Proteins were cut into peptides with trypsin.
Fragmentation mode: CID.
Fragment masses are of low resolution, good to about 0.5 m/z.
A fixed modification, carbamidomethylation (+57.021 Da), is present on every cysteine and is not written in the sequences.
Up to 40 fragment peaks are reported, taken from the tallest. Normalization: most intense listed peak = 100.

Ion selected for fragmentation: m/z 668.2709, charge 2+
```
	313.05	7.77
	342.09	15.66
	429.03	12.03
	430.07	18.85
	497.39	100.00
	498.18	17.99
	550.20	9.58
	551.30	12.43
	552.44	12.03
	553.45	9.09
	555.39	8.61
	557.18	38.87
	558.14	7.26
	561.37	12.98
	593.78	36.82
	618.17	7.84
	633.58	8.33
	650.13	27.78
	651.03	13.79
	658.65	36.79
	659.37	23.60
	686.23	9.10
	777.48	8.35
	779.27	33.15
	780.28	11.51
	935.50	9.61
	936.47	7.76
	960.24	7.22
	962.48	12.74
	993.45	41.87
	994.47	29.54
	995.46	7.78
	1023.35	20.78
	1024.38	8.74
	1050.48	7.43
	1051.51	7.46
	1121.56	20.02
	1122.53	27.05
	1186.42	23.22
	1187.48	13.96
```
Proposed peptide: FDINCEPFYM (prob. 0.99)
Modified residues: only the fixed ones
Precursor mass error: -2.9 ppm
Intensity explained: 33%
Backbone bonds with an ion: 5 of 9
Fragment matches: 313.05 y(2), 557.18 y(4), 686.23 y(5), 960.24 y(7), 650.13 b(5), 779.27 b(6), 1023.35 b(8), 1186.42 b(9), 659.37 p-H2O^2, 558.14 y(4)+i, 651.03 b(5)+i, 780.28 b(6)+i, 1024.38 b(8)+i, 1187.48 b(9)+i